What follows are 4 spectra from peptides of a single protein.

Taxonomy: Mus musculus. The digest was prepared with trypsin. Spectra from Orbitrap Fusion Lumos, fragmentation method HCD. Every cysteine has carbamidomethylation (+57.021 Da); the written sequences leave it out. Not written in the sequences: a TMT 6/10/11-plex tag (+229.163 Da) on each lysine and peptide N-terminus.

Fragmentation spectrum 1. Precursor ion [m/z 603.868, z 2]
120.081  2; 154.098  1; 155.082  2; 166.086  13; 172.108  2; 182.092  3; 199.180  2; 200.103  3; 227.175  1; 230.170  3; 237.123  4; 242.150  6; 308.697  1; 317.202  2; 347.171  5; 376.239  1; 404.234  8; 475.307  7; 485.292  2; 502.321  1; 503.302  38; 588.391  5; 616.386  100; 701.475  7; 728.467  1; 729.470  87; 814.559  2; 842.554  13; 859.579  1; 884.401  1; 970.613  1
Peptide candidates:
1. SSVLLIQAF | 0.99
Peak identities:
120.08	Imm-F
166.09	y1
172.11	QA-CO internal
199.18	LL-CO internal
200.10	QA internal
227.18	LL internal
230.17	cleaved tag
237.12	y2
242.15	IQ internal
317.20	b1
347.17	y3-H2O
376.24	a2
404.23	b2
475.31	a3
485.29	b3-H2O
503.30	b3
588.39	a4
616.39	b4
701.48	a5
729.47	b5
814.56	a6
842.55	b6
970.61	b7

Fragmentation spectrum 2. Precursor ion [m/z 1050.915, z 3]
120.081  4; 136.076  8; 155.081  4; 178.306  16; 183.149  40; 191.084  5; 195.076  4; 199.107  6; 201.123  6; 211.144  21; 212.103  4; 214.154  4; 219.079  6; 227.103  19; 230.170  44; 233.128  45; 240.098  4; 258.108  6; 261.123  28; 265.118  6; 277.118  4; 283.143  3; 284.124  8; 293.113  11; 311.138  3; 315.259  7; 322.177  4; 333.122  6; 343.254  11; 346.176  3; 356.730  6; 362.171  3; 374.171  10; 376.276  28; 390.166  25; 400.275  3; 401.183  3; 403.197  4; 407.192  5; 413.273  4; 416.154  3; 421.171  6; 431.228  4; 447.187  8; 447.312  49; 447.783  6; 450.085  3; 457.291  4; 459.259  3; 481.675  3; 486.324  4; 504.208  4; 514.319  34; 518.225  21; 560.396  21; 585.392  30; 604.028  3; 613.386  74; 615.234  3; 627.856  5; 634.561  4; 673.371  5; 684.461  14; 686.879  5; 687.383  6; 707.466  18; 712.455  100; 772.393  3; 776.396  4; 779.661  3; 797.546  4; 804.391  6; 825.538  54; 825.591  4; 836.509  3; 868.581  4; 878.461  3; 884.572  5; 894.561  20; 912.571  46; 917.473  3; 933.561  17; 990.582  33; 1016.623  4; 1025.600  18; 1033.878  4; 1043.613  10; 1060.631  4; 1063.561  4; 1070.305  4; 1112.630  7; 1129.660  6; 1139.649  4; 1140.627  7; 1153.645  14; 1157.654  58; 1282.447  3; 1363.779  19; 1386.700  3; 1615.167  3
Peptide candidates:
1. IGNVVISMNPYEQLPIYGPEFIAK | 0.99
Peak identities:
120.08	Imm-F
136.08	Imm-Y
155.08	GP internal
183.15	LP-CO internal
191.08	SM-CO internal
199.11	PE-CO internal
201.12	IS internal
211.14	LP internal
212.10	NP internal
219.08	SM internal
227.10	PE internal
230.17	cleaved tag
233.13	PY-CO internal
240.10	EQ-H2O internal
258.11	EQ internal
261.12	PY internal
265.12	YE-CO internal
277.12	EF internal
284.12	GPE internal
293.11	YE internal
315.26	a1
333.12	SMN internal
343.25	b1
374.17	PEF internal
376.28	y1
390.17	PYE internal
400.28	b2
421.17	YEQ internal
431.23	PIYG internal
447.19	YGPE internal
447.31	y2
486.32	a3
504.21	NPYE internal
514.32	b3
518.23	PYEQ internal
560.40	y3
585.39	a4
613.39	b4
684.46	a5
707.47	y4
712.46	b5
797.55	a6
825.54	b6
836.51	y5
884.57	a7
894.56	b7-H2O
912.57	b7
933.56	y6
990.58	y7
1025.60	b8-H2O
1043.61	b8
1129.66	a9
1139.65	b9-H2O
1140.63	b9-NH3
1153.65	y8
1157.65	b9
1363.78	y10

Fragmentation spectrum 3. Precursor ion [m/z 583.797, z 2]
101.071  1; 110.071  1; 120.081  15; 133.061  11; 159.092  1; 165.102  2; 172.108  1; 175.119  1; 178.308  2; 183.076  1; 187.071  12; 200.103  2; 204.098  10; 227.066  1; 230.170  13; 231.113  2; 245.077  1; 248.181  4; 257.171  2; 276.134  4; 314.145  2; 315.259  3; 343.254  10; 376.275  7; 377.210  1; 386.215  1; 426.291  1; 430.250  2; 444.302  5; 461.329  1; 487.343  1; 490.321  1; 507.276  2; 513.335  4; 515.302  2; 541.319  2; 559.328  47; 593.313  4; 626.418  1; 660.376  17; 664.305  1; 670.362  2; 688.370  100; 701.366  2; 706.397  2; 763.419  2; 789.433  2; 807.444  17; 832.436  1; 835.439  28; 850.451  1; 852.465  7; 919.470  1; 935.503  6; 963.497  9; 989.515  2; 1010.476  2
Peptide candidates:
1. LTDEFQAN | 0.99
Peak identities:
101.07	Imm-Q
120.08	Imm-F
133.06	y1
172.11	QA-CO internal
187.07	y2-NH3
200.10	QA internal
204.10	y2
227.07	DE-H2O internal
230.17	cleaved tag
245.08	DE internal
276.13	FQ internal
314.15	y3-H2O
315.26	a1
343.25	b1
426.29	b2-H2O
444.30	b2
541.32	b3-H2O
559.33	b3
660.38	a4
670.36	b4-H2O
688.37	b4
807.44	a5
835.44	b5
935.50	a6
963.50	b6

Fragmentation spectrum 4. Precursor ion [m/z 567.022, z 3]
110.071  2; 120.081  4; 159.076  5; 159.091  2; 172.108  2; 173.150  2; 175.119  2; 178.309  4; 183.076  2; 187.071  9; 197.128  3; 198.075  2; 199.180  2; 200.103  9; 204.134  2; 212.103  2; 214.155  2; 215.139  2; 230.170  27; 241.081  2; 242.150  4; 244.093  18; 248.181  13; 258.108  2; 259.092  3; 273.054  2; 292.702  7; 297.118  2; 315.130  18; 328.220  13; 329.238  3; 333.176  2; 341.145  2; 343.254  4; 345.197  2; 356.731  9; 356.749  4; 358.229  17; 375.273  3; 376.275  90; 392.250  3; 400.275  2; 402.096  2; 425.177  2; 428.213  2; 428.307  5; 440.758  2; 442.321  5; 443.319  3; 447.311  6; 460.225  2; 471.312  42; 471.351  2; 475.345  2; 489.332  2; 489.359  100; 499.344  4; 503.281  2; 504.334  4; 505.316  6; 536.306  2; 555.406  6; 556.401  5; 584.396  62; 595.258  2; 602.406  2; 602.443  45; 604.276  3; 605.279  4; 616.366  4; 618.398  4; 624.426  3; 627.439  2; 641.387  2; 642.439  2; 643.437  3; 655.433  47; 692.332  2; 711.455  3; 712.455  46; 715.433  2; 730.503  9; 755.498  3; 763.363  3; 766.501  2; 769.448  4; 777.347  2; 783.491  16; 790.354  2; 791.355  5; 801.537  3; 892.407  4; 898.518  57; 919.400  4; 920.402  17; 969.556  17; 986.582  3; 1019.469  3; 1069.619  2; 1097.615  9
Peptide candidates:
1. QLLAGADAQLLK | 0.99
Peak identities:
159.08	AD-CO internal
172.11	AQ-CO internal
187.07	AD internal
200.10	AQ internal
214.16	QL-CO internal
230.17	cleaved tag
242.15	QL internal
244.09	GAD internal
258.11	ADA internal
315.13	DAQ internal
358.23	b1
376.28	y1
428.21	DAQL internal
443.32	a2
471.31	b2
471.35	y2-H2O
489.36	y2
556.40	a3
584.40	b3
602.44	y3
627.44	a4
655.43	b4
712.46	b5
730.50	y4
755.50	a6
783.49	b6
801.54	y5
898.52	b7
969.56	b8
1069.62	a9
1097.62	b9

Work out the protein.
Unconventional myosin-Ia (Myo1a, O88329).

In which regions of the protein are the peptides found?
IGNVVISMNPYEQLPIYGPEFIAK (41-64), QLLAGADAQLLK (203-214), LTDEFQAN (279-286), SSVLLIQAF (745-753).

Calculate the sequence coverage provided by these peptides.
53 of the 1043 residues, or 5%.